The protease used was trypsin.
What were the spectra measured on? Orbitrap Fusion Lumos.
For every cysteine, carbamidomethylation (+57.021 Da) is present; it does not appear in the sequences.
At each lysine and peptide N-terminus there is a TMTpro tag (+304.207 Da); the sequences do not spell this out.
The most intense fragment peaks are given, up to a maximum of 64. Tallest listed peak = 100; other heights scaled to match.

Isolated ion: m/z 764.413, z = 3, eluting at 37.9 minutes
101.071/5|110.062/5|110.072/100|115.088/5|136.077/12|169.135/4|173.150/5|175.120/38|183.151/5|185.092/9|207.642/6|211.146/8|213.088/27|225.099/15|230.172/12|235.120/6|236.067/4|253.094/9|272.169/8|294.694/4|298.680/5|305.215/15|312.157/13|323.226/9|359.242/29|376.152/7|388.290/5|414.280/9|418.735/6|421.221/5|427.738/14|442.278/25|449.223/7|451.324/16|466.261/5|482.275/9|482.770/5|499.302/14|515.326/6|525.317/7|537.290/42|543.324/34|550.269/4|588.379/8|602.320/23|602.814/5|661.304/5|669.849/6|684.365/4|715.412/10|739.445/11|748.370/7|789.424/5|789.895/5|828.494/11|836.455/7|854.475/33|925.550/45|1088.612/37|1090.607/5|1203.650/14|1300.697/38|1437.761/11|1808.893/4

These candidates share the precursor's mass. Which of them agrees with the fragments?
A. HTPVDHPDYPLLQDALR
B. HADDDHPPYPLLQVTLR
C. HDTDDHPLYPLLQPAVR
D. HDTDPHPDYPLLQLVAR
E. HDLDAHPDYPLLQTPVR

Candidate A.

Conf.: very strong, 99%
Ion assignments:
* 101.071 = Imm-Q
* 110.072 = Imm-H
* 136.077 = Imm-Y
* 175.120 = y1
* 183.151 = internal PL-CO
* 185.092 = internal PD-CO
* 211.146 = internal PL
* 213.088 = internal PD
* 225.099 = internal DH-CO
* 235.120 = internal HP
* 253.094 = internal DH
* 272.169 = b2 2+
* 305.215 = tag ion
* 312.157 = internal PVD
* 359.242 = y3
* 376.152 = internal PDY
* 414.280 = a1
* 418.735 = b5-H2O 2+
* 427.738 = b5 2+
* 442.278 = b1
* 515.326 = a2
* 525.317 = b2-H2O
* 543.324 = b2
* 602.320 = y5
* 715.412 = y6
* 739.445 = b4
* 828.494 = y7
* 836.455 = b5-H2O
* 854.475 = b5
* 925.550 = y8
* 1088.612 = y9
* 1203.650 = y10
* 1300.697 = y11
* 1437.761 = y12